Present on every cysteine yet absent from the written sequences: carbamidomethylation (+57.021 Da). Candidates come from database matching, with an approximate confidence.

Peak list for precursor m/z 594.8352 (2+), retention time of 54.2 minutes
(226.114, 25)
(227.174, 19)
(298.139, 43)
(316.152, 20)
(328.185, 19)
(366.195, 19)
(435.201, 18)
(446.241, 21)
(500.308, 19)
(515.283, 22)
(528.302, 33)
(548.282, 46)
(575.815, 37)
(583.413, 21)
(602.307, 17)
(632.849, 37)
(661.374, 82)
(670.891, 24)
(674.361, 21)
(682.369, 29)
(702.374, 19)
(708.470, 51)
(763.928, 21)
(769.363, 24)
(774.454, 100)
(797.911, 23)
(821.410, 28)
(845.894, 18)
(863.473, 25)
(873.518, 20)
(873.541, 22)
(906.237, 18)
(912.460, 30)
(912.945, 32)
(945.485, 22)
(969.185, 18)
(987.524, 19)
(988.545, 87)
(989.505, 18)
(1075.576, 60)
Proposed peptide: ISDVLLLMER
Match probability: 99%
Close rivals: none
Mods: none; Molecular formula: C52H93N13O16S; Calculated monoisotopic mass: 1187.6584 Da; Precursor error: -2.1 ppm; Explained intensity: 46%; Cleavages seen: 7 of 9
What each peak is: LL internal 227.174 | b3-H2O 298.139 | b3 316.152 | DVL internal 328.185 | y3 435.201 | a5 500.308 | b5 528.302 | y4 548.282 | y5 661.374 | y6 774.454 | y7 873.518 | y8 988.545 | y9 1075.576

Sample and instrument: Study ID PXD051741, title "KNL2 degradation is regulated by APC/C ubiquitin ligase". Sample organism: Arabidopsis thaliana. The sample: extract: IgG bead affinity purification, in-gel tryptic digest. Protease used: trypsin. Mass spectrometer used: maXis.